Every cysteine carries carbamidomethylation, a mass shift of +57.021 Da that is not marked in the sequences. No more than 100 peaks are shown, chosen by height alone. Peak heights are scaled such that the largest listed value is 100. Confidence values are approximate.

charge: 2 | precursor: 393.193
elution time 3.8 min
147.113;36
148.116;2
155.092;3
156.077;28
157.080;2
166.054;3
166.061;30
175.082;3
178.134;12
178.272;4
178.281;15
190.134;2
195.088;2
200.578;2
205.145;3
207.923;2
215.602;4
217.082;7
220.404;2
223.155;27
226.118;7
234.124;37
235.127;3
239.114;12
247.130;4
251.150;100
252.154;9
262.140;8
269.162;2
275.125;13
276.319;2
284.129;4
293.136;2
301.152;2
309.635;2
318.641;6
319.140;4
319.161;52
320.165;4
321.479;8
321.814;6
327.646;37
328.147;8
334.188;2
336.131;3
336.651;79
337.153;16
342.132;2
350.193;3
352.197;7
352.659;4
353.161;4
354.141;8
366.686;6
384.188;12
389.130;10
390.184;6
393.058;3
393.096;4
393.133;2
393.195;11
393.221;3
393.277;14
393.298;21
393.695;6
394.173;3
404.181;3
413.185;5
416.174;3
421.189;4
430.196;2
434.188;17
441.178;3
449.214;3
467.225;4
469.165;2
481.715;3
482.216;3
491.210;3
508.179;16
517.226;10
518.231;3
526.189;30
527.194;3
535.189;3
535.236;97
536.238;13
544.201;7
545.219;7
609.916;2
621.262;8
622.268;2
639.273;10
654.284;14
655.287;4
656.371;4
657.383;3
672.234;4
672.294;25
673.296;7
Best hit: LHTDGDK
Confidence: confident
Molecular formula: C32H52N10O13
Intensity explained: 63%
Cleavages seen: 6 of 6
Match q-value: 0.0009
From protein: Complement component 1 Q subcomponent-binding protein, mitochondrial (C1QBP, Q07021)
Location: 74-80
Organism: Homo sapiens
Measured neutral mass: 784.371 Da
Peptide ends: one end was not made by the enzyme
Peak assignments: 147.113 (y1+), 262.140 (y2+), 319.161 (y3+), 434.188 (y4+), 535.236 (y5+), 672.294 (y6+), 336.651 (y6++), 251.150 (b2+), 352.197 (b3+), 467.225 (b4+), 639.273 (b6+), 301.152 (y3-H2O+), 416.174 (y4-H2O+), 517.226 (y5-H2O+), 654.284 (y6-H2O+), 327.646 (y6-H2O++), 334.188 (b3-H2O+), 449.214 (b4-H2O+), 621.262 (b6-H2O+), 223.155 (a2+), 384.188 (parent-H2O++), 393.195 (parent++), 217.082 (int. TD), 239.114 (int. HT), 336.131 (int. HTD-H2O), 354.141 (int. HTD), 389.130 (int. TDGD), 148.116 (y1+ isotope), 252.154 (b2+ isotope), 320.165 (y3+ isotope), 328.147 (y6-H2O++ isotope), 337.153 (y6++ isotope), 518.231 (y5-H2O+ isotope), 536.238 (y5+ isotope), 622.268 (b6-H2O+ isotope), 655.287 (y6-H2O+ isotope), 673.296 (y6+ isotope)

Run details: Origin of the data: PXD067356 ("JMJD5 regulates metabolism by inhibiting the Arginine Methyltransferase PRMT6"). The study covers Homo sapiens and Mus musculus. PAC digest on HILIC beads (KingFisher) with trypsin; nanoLC on 25 cm Aurora C18 column, 70 min gradient; Orbitrap Fusion Lumos, DIA mode (45 windows). Conditions of this sample: genotype: JMJD5 wild type. The protease used was trypsin. Measured on Orbitrap Fusion Lumos (HCD).